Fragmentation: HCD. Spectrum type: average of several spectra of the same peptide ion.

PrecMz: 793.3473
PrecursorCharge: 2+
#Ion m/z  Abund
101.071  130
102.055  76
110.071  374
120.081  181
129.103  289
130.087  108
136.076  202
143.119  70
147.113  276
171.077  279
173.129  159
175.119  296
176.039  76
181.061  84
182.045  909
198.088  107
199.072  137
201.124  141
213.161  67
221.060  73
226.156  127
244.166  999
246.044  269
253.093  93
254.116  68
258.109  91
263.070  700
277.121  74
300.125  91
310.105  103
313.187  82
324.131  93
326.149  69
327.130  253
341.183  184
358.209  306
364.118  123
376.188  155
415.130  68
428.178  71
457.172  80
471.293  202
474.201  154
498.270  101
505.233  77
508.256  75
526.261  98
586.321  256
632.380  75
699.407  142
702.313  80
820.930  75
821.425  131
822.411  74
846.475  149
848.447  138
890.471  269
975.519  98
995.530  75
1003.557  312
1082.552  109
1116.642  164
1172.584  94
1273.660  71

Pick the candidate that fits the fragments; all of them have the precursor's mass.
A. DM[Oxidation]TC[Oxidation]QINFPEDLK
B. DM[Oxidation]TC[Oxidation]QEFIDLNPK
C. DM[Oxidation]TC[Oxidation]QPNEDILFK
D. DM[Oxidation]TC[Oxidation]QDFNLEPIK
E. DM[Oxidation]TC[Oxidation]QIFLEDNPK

Choice B, DM[Oxidation]TC[Oxidation]QEFIDLNPK.

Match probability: 99%
Explained peaks:
244.166  y2
263.070  b2
358.209  y3
129.103  y1-H2O
147.113  y1
586.321  y5
471.293  y4
341.183  y3-NH3
120.081  imm(F)
376.188  int(FID)
846.475  y7
699.407  y6
199.072  b2-CH4SO
101.071  imm(Q)
226.156  y2-H2O
364.118  b3
130.087  y1-NH3
975.519  y8
300.125  b3-CH4SO
505.233  int(EFID)
102.055  imm(E)